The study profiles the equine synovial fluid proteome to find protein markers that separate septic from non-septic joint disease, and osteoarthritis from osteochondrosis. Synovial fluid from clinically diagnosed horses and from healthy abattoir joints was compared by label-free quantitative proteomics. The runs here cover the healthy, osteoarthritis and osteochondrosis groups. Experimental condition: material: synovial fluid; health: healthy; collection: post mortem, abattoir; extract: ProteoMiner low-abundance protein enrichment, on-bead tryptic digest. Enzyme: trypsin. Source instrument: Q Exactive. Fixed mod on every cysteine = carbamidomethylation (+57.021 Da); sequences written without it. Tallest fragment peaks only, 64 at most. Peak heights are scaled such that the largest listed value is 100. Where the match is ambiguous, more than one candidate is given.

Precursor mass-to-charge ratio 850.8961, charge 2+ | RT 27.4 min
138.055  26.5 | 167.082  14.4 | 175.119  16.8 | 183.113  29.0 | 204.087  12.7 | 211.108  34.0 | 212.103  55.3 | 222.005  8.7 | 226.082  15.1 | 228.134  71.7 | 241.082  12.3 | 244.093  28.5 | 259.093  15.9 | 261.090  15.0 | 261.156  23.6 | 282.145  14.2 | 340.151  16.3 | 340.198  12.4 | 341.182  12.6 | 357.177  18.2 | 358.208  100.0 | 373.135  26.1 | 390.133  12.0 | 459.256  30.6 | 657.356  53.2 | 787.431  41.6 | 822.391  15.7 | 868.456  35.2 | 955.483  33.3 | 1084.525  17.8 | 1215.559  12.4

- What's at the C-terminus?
  K = lysine.

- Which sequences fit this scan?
  LNEEMESPNPTTPNK (very strong)

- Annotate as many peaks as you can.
  b(2)-NH3 211.11, internal-PN 212.10, internal-NE-H2O 226.08, b(2) 228.13, internal-EE-H2O 241.08, internal-NE 244.09, internal-EE 259.09, internal-EM 261.09, y(2) 261.16, b(3)-NH3 340.15, y(3)-H2O 340.20, y(3)-NH3 341.18, b(3) 357.18, y(3) 358.21, internal-NEE 373.14, internal-EEM 390.13, y(4) 459.26, y(6) 657.36, y(8) 868.46, y(9) 955.48, y(10) 1084.53, y(11) 1215.56

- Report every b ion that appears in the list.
  b2 and b3.